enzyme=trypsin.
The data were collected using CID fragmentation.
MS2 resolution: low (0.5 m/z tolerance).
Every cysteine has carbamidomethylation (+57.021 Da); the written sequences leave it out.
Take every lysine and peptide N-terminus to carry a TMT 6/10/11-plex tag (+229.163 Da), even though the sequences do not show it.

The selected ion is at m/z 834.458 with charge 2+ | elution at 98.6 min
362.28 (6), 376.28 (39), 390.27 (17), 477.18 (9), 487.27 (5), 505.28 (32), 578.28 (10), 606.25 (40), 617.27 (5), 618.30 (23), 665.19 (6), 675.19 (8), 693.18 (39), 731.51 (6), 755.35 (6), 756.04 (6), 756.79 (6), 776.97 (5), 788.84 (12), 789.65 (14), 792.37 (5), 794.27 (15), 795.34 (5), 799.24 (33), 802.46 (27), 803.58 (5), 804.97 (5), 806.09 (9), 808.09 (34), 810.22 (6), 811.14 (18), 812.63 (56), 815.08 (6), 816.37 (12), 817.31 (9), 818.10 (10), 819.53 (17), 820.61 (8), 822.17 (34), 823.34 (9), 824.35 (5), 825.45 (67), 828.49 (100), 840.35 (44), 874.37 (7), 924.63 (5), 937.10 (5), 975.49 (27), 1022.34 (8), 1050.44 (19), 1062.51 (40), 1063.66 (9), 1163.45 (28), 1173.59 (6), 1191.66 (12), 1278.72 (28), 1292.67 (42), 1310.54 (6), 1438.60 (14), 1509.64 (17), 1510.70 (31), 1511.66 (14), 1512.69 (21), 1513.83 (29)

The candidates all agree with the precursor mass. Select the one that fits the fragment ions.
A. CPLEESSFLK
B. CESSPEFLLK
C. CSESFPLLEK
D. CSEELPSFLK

C
b and y ions matched in the spectrum: 6 for A, 8 for B, 18 for C and 9 for D.

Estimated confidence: 0.99
Matched peaks: 362.28 is a1, 376.28 is y1, 390.27 is b1, 477.18 is b2, 487.27 is y2-H2O, 505.28 is y2, 578.28 is a3, 606.25 is b3, 618.30 is y3, 665.19 is a4, 675.19 is b4-H2O, 693.18 is b4, 731.51 is y4, 825.45 is precursor-H2O 2+, 828.49 is y5, 840.35 is b5, 975.49 is y6, 1050.44 is b7, 1062.51 is y7, 1063.66 is y7 isotope, 1163.45 is b8, 1173.59 is y8-H2O, 1191.66 is y8, 1278.72 is y9, 1292.67 is b9